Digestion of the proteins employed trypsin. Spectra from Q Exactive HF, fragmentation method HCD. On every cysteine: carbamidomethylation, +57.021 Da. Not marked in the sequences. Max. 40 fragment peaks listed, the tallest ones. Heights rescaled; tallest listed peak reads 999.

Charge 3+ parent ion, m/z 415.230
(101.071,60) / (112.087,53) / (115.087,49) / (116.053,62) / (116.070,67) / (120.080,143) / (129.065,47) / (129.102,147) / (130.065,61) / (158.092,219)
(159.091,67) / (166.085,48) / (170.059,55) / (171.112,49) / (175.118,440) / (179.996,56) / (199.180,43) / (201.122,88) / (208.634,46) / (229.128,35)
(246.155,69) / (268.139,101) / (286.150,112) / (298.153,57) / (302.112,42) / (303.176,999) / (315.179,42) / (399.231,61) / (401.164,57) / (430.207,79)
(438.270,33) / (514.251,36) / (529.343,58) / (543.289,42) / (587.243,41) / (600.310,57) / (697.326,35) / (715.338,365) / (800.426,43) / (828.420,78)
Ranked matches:
#1 KWDLGDILGAR 99%
Formula: C56H90N16O16
Intensity explained: 76%
Cleavages seen: 9 of 10
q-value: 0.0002
Stretches of unproven order: K1-W2
Peaks accounted for:
175.12  y1+
246.16  y2+
303.18  y3+
208.63  y4++
529.34  y5+
315.18  b2+
158.09  b2++
430.21  b3+
543.29  b4+
600.31  b5+
715.34  b6+
828.42  b7+
229.13  y2-NH3+
286.15  y3-NH3+
399.23  y4-NH3+
298.15  b2-NH3+
697.33  b6-H2O+
800.43  a7+
101.07  int GA-CO
129.07  int GA
171.11  int LG
302.11  int WD
401.16  int DLGD
112.09  R-NH3 immonium
159.09  W immonium